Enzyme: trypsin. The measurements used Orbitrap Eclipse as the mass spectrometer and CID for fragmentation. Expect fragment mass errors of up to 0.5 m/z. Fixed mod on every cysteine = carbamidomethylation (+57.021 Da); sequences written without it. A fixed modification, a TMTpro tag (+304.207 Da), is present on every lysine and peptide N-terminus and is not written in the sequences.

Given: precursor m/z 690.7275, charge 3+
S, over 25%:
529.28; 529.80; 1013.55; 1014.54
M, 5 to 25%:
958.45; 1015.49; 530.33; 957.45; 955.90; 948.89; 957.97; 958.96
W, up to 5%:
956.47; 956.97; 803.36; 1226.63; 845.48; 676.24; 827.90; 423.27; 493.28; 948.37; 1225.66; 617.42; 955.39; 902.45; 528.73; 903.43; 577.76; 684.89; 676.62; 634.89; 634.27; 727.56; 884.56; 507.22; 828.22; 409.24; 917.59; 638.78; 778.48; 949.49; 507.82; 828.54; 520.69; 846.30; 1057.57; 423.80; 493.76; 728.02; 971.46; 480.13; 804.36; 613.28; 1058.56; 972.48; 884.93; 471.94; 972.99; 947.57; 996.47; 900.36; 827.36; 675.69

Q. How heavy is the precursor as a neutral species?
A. 2069.161 Da, found by subtracting 1.00728 from the m/z and multiplying the difference by 3.

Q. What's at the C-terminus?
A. Arginine, written R.

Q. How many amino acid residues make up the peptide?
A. Number of residues: 15.

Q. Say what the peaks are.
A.
803.36,y6
1013.55,y8
1225.66,y10
845.48,b5
423.27,b5++
1057.57,b7
529.28,b7++
577.76,b8++
634.27,b9++
727.56,b10++
804.36,y6 isotope
846.30,b5 isotope
1058.56,b7 isotope

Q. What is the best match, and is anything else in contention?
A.
1. RPSTVPDPLWTVIER, probability 99%

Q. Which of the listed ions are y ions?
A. y6, y8 and y10.

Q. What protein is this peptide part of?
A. non-specific serine/threonine protein kinase (KY5_3134c, A0A291Q948), residues 240 to 254.